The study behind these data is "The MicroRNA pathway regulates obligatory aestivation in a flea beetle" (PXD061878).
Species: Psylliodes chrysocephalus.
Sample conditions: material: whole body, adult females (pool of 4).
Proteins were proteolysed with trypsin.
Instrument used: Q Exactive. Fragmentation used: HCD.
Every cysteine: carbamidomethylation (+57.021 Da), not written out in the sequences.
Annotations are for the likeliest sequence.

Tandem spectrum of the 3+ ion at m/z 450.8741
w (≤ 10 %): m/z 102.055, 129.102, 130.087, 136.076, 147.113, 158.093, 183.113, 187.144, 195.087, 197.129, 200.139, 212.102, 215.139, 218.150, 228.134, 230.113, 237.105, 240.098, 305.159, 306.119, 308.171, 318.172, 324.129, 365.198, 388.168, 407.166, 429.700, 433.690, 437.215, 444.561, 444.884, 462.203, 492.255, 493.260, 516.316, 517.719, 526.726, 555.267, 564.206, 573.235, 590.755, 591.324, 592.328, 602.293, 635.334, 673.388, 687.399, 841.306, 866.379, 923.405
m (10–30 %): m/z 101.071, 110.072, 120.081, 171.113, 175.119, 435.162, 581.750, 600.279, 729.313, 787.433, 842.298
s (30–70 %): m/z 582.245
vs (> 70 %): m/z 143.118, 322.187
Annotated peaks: 175.119 [y1+]; 322.187 [y2+]; 437.215 [y3+]; 600.279 [y4+]; 729.313 [y5+]; 866.379 [y6+]; 433.690 [y6++]; 923.405 [y7+]; 462.203 [y7++]; 526.726 [y8++]; 590.755 [y9++]; 171.113 [b2+]; 158.093 [y1-NH3+]; 305.159 [y2-NH3+]; 517.719 [y8-H2O++]; 581.750 [y9-H2O++]; 582.245 [y9-NH3++]; 143.118 [a2+]; 195.087 [internal GH]; 306.119 [internal EGH-H2O]; 324.129 [internal EGH]; 101.071 [imm. Q]; 102.055 [imm. E]; 110.072 [imm. H]; 120.081 [imm. F]; 136.076 [imm. Y]
Best hit: GLQEGHEYDFR
Match probability: 99%
Formula: C59H83N17O20 | Precursor error: +0.3 ppm | Organism: Psylliodes chrysocephalus